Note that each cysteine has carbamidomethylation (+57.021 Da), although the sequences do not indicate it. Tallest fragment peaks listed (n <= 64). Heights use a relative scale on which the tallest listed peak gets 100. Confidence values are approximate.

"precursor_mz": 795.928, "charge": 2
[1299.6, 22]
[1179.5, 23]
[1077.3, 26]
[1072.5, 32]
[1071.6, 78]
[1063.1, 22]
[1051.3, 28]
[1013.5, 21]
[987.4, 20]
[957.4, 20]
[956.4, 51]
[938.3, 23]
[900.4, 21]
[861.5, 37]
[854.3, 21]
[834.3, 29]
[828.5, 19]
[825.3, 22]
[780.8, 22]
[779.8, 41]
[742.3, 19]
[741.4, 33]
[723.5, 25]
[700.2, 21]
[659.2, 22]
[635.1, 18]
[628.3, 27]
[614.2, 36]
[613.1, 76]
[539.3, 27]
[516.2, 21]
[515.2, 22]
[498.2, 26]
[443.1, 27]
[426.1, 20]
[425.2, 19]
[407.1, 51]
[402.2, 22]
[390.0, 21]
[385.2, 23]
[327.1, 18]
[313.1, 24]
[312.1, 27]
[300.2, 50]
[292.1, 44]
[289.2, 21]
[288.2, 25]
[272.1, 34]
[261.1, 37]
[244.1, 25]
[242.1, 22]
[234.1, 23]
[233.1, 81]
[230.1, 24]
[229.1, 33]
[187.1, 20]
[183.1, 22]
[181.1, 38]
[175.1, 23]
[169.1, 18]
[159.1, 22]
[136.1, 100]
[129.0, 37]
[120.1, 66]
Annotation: y10 (1071.6) | b3 (407.1) | y9 (956.4) | b2 (292.1) | y6 (741.4) | y10 M+1 (1072.5) | y5 (628.3) | y4-NH3 (498.2) | y1 (175.1) | y3-NH3 (385.2) | y3 (402.2) | y12 (1299.6) | y4 (515.2) | b3-NH3 (390.0) | y9 M+1 (957.4) | y7 (828.5) | y6 M+1 (742.3) | b5 (635.1)
Proposed peptide: YQDIDGASLLLLNR (near certain, 99%)
PTMs: none | Intensity explained: 28% | From protein: EG:100G10.6 protein (Lint-O, O76866) | Protein positions: 396-409 | Neutral mass: 1589.841 Da

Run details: Species in the dataset: Drosophila melanogaster and Homo sapiens. Sample conditions: strain: S2. Peptides were generated by digestion with trypsin. The mass spectrometer was Orbitrap Fusion. Fragments were measured at unit resolution, so match them within 0.5 m/z.